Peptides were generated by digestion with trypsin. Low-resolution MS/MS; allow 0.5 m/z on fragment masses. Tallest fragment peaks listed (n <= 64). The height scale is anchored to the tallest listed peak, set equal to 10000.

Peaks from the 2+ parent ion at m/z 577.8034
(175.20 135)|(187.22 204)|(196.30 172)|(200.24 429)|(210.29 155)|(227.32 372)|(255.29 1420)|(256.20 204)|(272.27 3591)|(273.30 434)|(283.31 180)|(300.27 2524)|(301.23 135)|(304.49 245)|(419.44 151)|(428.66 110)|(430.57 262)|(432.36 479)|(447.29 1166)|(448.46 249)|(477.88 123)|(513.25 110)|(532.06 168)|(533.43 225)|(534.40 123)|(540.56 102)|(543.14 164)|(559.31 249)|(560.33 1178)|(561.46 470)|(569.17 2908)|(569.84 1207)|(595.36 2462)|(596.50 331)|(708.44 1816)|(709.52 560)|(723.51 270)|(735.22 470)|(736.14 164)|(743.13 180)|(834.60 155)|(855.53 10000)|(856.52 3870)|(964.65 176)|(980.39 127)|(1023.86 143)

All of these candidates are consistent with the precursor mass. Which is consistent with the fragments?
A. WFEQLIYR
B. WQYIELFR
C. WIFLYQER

Option C: WIFLYQER.

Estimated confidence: secure
Identified fragments: {"y1 +R": 175.20, "y3 +QE": 432.36, "y4 +Y": 595.36, "y5 +L": 708.44, "y6 +F": 855.53, "b2 +WI": 300.27, "b3 +F": 447.29, "b4 +L": 560.33, "b5 +Y": 723.51, "a2": 272.27, "p-H2O++": 569.17, "b3 isotope": 448.46, "b4 isotope": 561.46, "y4 isotope": 596.50, "y5 isotope": 709.52, "y6 isotope": 856.52}